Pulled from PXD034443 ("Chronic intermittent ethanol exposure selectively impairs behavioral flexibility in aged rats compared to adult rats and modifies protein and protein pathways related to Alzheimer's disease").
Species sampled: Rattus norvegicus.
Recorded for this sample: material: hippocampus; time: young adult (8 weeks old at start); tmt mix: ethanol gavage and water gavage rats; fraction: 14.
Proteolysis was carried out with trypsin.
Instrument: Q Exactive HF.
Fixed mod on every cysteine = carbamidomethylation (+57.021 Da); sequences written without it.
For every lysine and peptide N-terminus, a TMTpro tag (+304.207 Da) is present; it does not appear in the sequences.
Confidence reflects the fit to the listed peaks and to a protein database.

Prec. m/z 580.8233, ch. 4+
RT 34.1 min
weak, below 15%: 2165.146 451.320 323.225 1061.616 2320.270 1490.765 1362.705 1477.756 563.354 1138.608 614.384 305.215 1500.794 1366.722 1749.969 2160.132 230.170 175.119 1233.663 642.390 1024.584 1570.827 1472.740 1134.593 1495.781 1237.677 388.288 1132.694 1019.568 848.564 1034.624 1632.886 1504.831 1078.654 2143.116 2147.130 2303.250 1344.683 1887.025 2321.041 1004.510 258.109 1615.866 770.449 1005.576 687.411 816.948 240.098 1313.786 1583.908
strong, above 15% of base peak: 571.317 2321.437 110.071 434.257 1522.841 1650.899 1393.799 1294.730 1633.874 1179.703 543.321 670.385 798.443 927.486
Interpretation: EHVQEVDTTEQLKR (99%)
Chemical formula: C87[13C]14H168N24[15N]4O33
Mass error: -1.7 ppm
Cleavages seen: 10 of 13
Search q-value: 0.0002
Measured neutral mass: 2319.264 Da
Matched peaks: b2 at 571.317, H immonium at 110.071, b1 at 434.257, y10 at 1522.841, y11 at 1650.899, y9 at 1393.799, y8 at 1294.730, y11-NH3 at 1633.874, y7 at 1179.703, a2 at 543.321, b3 at 670.385, b4 at 798.443, b5 at 927.486, parent at 2320.270, cleaved tag at 305.215, y12 at 1749.969, y1 at 175.119, a3 at 642.390, y4 at 848.564, y11-H2O at 1632.886, y10-H2O at 1504.831, y6 at 1078.654, y13 at 1887.025, internal QE at 258.109, a4 at 770.449, y11-H2O 2+ at 816.948, internal QE-H2O at 240.098